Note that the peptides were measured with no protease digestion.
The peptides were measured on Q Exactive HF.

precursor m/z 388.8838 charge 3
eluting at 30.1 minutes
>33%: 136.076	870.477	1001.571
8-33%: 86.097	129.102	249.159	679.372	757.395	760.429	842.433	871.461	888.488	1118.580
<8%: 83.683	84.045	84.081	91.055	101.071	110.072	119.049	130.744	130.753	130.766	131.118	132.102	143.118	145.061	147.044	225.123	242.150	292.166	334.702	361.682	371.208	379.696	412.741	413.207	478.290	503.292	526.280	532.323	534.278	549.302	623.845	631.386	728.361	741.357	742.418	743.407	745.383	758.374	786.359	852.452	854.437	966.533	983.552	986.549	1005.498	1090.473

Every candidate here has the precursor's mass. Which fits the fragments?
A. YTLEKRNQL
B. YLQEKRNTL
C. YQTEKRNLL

YLQEKRNTL, labeled B. Matching the b and y ions to the spectrum gives 2 for A, 6 for B and 2 for C.

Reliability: confident
Peak identities: {"136.076": "imm Y", "1001.571": "y8", "870.477": "y7-H2O", "86.097": "imm L/I", "888.488": "y7", "871.461": "y7-NH3", "760.429": "y6", "249.159": "a2", "631.386": "y5", "242.150": "LQ internal", "84.081": "imm K-NH3", "101.071": "imm Q", "84.045": "imm E-H2O", "503.292": "y4", "132.102": "y1", "983.552": "y8-H2O", "742.418": "y6-H2O", "743.407": "y6-NH3"}